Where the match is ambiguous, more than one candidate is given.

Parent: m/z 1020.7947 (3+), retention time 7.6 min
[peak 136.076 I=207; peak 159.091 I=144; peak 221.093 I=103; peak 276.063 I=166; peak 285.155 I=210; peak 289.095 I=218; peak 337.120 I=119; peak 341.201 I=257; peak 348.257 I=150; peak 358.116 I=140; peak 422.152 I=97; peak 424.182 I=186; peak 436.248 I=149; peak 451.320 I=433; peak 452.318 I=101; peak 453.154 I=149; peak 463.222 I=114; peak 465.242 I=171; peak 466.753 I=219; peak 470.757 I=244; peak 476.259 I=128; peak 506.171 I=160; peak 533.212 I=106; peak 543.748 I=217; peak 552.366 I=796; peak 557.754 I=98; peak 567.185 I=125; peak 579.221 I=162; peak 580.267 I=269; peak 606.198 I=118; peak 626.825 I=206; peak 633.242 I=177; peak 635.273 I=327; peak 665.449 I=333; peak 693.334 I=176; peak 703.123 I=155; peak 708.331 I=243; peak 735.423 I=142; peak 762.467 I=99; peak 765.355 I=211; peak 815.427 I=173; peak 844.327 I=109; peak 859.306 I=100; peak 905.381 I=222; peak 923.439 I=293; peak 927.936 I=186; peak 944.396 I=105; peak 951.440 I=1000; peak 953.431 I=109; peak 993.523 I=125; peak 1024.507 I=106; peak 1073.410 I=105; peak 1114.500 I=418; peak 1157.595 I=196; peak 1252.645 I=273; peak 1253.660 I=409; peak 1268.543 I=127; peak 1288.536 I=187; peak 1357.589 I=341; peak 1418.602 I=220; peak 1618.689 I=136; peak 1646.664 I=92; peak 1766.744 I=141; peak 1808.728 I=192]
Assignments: immonium Y (136.076), immonium W (159.091), internal-YG (221.093), internal-C(+57.02)D (276.063), internal-C(+57.02)Q (289.095), y1 (451.320), b1 (465.242), y5^2+ (470.757), y2 (552.366), b2 (580.267), y8^2+ (626.825), y3 (665.449), b3 (708.331), y4-H2O (762.467), b4 (765.355), a5 (923.439), b5 (951.440), b6 (1114.500), y8 (1252.645), b8-H2O (1268.543), b9 (1357.589), b12 (1808.728)
Peptide call: (+304.21)-C(+57.02)DQGWYGDAC(+57.02)QYPTNC(+57.02)DLTK(+304.21)
Match probability: 0.99
PTMs: a TMTpro tag on the N-terminus, carbamidomethylation on C1, carbamidomethylation on C10, carbamidomethylation on C16 and a TMTpro tag on K20; Elemental formula: C118[13C]14H196N30[15N]4O43S3; Explained intensity: 49%; Backbone bonds with an ion: 12 of 19; Protein: Integrin beta-like protein 1 (ITGBL1, O95965); Protein positions: 117-136; Protein's organism: Homo sapiens

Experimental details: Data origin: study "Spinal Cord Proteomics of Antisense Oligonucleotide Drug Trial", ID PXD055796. The sample analysed here came from Homo sapiens. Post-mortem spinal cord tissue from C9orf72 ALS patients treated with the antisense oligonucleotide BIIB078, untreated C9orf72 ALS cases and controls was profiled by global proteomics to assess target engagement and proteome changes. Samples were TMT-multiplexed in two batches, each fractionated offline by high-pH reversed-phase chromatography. Recorded for this sample: run type: fraction series; material: spinal cord tissue; extract: high-pH reversed-phase peptide fraction; fraction: 62. The protein sample was treated with trypsin for digestion. The instrument was Orbitrap Astral, and the fragmentation method was HCD.